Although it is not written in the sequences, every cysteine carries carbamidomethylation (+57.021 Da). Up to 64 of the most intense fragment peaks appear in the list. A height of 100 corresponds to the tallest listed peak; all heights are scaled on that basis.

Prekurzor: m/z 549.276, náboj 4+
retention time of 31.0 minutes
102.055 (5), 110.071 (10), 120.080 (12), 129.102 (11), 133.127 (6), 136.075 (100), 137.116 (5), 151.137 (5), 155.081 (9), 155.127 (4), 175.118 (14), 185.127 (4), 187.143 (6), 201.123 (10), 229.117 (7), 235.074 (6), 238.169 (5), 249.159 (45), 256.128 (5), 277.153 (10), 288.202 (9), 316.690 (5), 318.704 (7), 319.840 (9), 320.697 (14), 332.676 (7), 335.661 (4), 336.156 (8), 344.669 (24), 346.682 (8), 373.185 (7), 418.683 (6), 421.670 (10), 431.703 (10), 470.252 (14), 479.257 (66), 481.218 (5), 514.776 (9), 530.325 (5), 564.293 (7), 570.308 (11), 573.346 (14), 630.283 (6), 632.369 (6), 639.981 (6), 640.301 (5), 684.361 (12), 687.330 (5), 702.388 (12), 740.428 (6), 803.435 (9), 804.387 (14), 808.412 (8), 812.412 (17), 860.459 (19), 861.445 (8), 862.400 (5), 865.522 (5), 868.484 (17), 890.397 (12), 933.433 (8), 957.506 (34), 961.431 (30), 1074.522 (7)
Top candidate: YLTNEREPYAPGTEGNVKR - very likely
Mods: none | Matched intensity: 49% | Bonds covered: 8 of 18 | Protein: Zinc finger and BTB domain-containing protein 11 (ZBTB11, O95625) | Location: 13-31 | Protein's organism: Homo sapiens | Observed mass: 2193.075 Da | Residues whose order the peaks leave open: Y1-L2, T3-Y9, G15-K18
Peak assignments: 102.055 -> imm. E; 136.075 -> imm. Y; 155.081 -> internal-PG; 175.118 -> y(1); 249.159 -> a(2); 256.128 -> internal-PGT; 277.153 -> b(2); 319.840 -> y(9)(3+); 470.252 -> y(9)-H2O(2+); 479.257 -> y(9)(2+); 514.776 -> y(10)(2+); 573.346 -> y(5); 639.981 -> y(17)(3+); 687.330 -> b(12)-H2O(2+); 702.388 -> y(6); 803.435 -> y(7); 860.459 -> y(8); 957.506 -> y(9)

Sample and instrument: The sample derives from Homo sapiens. Sample details: extract: whole proteome; method: triplex SILAC (light/medium/heavy), basic reversed-phase fractionation, Q Exactive; silac mix: light lenalidomide 1 uM, medium lenalidomide 10 uM, heavy DMSO; fraction: 18. The proteins were cleaved with trypsin. The experiment used HCD for fragmentation.